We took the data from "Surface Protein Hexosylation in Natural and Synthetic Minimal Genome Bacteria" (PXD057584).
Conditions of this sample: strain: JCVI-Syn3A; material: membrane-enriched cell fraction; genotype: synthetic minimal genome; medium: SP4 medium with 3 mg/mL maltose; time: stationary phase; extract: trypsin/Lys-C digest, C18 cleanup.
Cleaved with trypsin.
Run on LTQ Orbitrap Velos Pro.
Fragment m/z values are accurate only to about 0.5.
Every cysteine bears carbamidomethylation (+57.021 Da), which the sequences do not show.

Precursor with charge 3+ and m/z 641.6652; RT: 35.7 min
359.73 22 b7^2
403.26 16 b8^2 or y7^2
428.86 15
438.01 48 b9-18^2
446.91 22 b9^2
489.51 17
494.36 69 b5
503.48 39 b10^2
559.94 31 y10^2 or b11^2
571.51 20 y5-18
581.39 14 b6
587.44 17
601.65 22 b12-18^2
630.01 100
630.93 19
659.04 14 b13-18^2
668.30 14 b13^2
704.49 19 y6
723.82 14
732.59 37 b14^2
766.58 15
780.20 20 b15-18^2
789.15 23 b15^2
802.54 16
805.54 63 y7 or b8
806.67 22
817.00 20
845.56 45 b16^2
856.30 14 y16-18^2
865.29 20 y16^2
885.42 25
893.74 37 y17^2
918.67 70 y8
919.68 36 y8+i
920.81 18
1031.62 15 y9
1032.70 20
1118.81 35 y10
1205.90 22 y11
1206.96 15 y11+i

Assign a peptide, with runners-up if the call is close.
1) HGGEISHSSIITDEILSK [0.99]

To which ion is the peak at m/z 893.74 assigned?
Ion: y17^2. m/z: 893.74. Corresponds to the last 17 residues (GGEISHSSIITDEILSK), charge 2+.

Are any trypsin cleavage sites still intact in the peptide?
No missed sites.